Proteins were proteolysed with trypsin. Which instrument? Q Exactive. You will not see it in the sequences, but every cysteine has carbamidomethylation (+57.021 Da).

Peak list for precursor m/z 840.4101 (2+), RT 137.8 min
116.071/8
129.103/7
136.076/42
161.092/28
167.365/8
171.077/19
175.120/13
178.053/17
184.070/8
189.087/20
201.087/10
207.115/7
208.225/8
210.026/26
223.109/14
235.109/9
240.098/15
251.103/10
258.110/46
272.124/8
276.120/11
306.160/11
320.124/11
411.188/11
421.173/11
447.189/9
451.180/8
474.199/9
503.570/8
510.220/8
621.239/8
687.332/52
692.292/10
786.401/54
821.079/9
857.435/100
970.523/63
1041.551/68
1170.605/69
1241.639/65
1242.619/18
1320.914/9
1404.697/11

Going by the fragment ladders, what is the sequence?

The 2+ precursor at m/z 840.4101 corresponds to a neutral mass of 1678.806 Da.

y series, C-terminal end first, starting from the mass of water plus a proton (19.018):
y1 175.120: +156.102 = R
y2 306.160: +131.040 = M
y 687.332: +381.172 = an unread stretch
y 786.401: +99.069 = V
y 857.435: +71.034 = A
y 970.523: +113.088 = L/I
y 1041.551: +71.028 = A
y 1170.605: +129.054 = E
y 1241.639: +71.034 = A
y 1404.697: +163.058 = Y
Step from the last y ion to MH+: 275.12 = a gap consistent with F + Q, or K + M(+15.99)

The b series goes from the N-terminus, and its starting value is a proton (1.007):
b2 189.087: +188.080 = a gap consistent with G + M, or S + T
b3 276.120: +87.033 = S
b5 510.220: +234.100 = a gap consistent with A + Y, or F + S, or H + P

These steps get as far as <188.080>SYAEALAV<381.172>MR, leaving the gaps open. L stands for leucine or isoleucine, which have the same mass.

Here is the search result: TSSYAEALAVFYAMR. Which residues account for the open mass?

TS weighs 188.080, for the gap of 188.080.
FYA weighs 381.169, for the gap of 381.172.
Calculated mass 1678.802 Da; observed 1678.806 Da.

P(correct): 0.99
Annotated peaks: 136.076 immonium Y, 161.092 a2, 171.077 b2-H2O, 175.120 y1, 189.087 b2, 201.087 int. AE, 207.115 int. YA-CO, 223.109 int. SY-CO, 235.109 int. YA, 251.103 int. SY, 258.110 b3-H2O, 272.124 int. AEA, 276.120 b3, 306.160 y2, 421.173 b4-H2O, 451.180 int. SYAE, 510.220 b5, 687.332 y5, 692.292 b7-H2O, 786.401 y6, 857.435 y7, 970.523 y8, 1041.551 y9, 1170.605 y10, 1241.639 y11, 1404.697 y12